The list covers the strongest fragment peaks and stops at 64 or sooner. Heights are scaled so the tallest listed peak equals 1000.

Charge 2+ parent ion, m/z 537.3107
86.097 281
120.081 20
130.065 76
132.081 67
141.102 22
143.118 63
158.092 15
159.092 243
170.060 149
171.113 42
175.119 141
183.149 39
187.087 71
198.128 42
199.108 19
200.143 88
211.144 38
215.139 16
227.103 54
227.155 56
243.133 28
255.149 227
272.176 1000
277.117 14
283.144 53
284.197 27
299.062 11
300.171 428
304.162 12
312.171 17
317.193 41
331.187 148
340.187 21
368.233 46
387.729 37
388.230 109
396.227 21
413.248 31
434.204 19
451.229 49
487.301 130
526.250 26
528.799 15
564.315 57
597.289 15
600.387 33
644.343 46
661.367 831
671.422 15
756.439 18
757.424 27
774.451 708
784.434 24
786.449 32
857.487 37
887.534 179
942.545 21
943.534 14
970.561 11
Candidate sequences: {"WILPLFER": 0.99}
Chemical formula: C54H80N12O11 | Mass error: -0.1 ppm | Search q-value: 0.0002 | Observed mass: 1072.607 Da | Stretches of unproven order: none
Fragment matches: 175.119 is y1 +R | 304.162 is y2 +E | 451.229 is y3 +F | 564.315 is y4 +L | 661.367 is y5 +P | 331.187 is y5^2+ | 774.451 is y6 +L | 387.729 is y6^2+ | 887.534 is y7 +I | 300.171 is b2 +WI | 158.092 is y1-NH3 | 434.204 is y3-NH3 | 644.343 is y5-NH3 | 756.439 is y6-H2O | 757.424 is y6-NH3 | 272.176 is a2 | 528.799 is p-NH3^2+ | 183.149 is int LP-CO | 211.144 is int LP | 277.117 is int FE | 86.097 is L/I immonium | 120.081 is F immonium | 159.092 is W immonium

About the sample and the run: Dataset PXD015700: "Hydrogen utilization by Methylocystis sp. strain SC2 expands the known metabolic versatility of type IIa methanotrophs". The sample originates from Methylocystis hydrogenophila. Recorded for this sample: strain: SC2; material: cells. The protein sample was treated with trypsin for digestion. Recorded on Q Exactive.